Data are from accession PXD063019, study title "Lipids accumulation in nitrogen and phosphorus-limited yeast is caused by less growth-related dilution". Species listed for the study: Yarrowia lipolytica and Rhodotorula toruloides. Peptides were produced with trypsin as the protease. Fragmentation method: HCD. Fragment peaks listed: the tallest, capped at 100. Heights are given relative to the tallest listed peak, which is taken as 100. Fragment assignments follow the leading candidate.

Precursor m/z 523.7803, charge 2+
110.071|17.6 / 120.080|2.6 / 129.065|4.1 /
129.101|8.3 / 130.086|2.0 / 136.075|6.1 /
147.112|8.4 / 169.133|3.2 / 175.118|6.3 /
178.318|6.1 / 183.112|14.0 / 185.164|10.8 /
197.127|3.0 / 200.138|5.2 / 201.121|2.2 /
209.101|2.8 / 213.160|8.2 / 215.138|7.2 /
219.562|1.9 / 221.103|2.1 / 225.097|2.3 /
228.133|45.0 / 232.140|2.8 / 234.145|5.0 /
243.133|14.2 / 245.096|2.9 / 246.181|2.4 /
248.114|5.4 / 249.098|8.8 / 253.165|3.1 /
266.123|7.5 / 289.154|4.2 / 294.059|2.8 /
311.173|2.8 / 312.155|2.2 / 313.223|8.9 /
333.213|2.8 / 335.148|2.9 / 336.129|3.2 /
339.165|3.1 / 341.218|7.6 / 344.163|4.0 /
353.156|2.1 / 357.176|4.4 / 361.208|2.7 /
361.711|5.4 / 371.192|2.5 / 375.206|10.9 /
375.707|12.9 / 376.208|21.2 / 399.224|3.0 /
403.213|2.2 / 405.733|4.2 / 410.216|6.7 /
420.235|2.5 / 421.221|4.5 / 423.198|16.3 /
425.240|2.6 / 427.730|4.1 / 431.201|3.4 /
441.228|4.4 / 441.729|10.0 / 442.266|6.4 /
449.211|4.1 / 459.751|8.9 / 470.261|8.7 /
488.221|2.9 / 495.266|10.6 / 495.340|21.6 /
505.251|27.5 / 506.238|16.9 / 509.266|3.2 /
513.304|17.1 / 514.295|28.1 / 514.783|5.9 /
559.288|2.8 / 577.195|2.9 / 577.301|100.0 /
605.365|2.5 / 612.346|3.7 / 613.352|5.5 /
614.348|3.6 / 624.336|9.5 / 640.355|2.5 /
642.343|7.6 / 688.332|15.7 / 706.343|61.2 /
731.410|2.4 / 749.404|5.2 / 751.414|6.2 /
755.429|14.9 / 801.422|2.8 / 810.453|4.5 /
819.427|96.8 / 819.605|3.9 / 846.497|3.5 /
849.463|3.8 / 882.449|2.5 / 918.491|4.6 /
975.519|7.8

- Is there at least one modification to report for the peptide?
  Yes, record oxidation on M7.

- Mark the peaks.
  y1 at 147.112 | y2 at 234.145 | y3 at 333.213 | y5 at 577.301 | y5 2+ at 289.154 | y6 at 706.343 | y7 at 819.427 | y7 2+ at 410.216 | y8 at 918.491 | y8 2+ at 459.751 | y9 at 975.519 | b2 at 129.065 | b3 at 228.133 | b4 at 341.218 | b5 at 470.261 | y1-H2O at 129.101 | y1-NH3 at 130.086 | y5-CH4SO at 513.304 | y5-H2O at 559.288 | y6-CH4SO at 642.343 | y6-H2O at 688.332 | y7-CH4SO at 755.429 | y7-H2O at 801.422 | a3 at 200.138 | a4 at 313.223 | a5 at 442.266 | internal-VL-CO at 185.164 | internal-VL at 213.160 | internal-LE-CO at 215.138 | internal-LE at 243.133 | internal-PM[Oxidation] at 245.096 | internal-PM[Oxidation]V at 344.163 | internal-GVLE at 399.224

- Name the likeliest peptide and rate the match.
  1) AGVLEPM[Oxidation]VSK (99%)